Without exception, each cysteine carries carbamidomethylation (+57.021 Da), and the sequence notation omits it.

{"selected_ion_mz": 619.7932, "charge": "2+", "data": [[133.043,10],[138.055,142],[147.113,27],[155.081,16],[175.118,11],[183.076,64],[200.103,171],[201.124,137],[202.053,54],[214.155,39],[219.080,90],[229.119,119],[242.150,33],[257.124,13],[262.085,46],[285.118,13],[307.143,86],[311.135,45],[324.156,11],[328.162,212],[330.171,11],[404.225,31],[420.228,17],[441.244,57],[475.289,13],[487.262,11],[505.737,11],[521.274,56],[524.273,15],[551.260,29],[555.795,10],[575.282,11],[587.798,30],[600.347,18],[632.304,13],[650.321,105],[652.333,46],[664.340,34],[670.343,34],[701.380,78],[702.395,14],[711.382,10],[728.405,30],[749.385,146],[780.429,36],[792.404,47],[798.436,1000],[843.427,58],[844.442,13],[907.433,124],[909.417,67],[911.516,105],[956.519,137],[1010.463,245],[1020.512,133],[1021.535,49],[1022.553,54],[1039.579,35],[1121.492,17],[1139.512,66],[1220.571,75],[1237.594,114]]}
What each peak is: 133.043 = immonium C(cam); 147.113 = y1; 201.124 = a2; 229.119 = b2; 307.143 = y2; 330.171 = b3; 420.228 = y3; 505.737 = y8(2+); 521.274 = y4; 632.304 = y5-H2O; 650.321 = y5; 749.385 = y6; 909.417 = y7; 1010.463 = y8; 1121.492 = y9-H2O; 1139.512 = y9
Candidates, best first:
#1 VETCVETLCK [high, 99%]
Modifications: only the fixed ones
Formula: C50H87N13O19S2
Monoisotopic mass: 1237.5683 Da
Precursor error: +2.9 ppm
Matched intensity: 25%
Bond coverage: 9 of 9

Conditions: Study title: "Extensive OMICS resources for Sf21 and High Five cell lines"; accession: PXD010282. Species in the dataset: Spodoptera frugiperda and Trichoplusia ni. The proteins underwent trypsin digestion. The peak lists were processed by MaxQuant, which moves fragments of known charge to their 1+ m/z.